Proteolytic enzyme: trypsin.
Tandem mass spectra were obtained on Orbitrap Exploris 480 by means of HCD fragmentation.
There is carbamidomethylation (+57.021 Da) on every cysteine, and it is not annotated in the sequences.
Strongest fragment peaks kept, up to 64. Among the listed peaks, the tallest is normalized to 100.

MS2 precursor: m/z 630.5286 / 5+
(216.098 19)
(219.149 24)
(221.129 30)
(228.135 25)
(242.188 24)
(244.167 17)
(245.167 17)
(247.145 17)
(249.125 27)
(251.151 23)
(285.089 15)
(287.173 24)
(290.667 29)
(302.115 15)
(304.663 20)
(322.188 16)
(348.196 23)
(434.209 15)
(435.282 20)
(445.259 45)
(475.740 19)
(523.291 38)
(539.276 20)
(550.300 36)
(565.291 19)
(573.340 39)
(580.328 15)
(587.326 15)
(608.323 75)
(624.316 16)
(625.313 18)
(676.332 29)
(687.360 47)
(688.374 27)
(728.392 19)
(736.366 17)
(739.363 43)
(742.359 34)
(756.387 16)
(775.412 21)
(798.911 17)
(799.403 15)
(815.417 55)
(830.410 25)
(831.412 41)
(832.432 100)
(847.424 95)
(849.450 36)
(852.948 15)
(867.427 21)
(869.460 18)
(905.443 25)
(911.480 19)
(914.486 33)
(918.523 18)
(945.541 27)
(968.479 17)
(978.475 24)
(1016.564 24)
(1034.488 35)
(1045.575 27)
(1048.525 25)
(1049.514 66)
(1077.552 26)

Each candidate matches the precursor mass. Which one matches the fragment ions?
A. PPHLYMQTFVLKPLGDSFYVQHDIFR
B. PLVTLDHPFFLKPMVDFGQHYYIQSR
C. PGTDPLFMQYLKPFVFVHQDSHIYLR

A.

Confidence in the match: 0.99
Peak labels: {"322.19": "y2", "550.30": "y4", "687.36": "y5", "815.42": "y6", "914.49": "y7", "1077.55": "y8", "539.28": "y8 2+", "742.36": "y12 2+", "847.42": "y14 2+", "565.29": "y14 3+", "911.48": "y15 2+", "445.26": "b4", "608.32": "b5", "304.66": "b5 2+", "739.36": "b6", "867.43": "b7", "434.21": "b7 2+", "968.48": "b8", "728.39": "b12 2+", "905.44": "b23 3+", "475.74": "b8-H2O 2+", "580.33": "a5", "348.20": "int(TFV)"}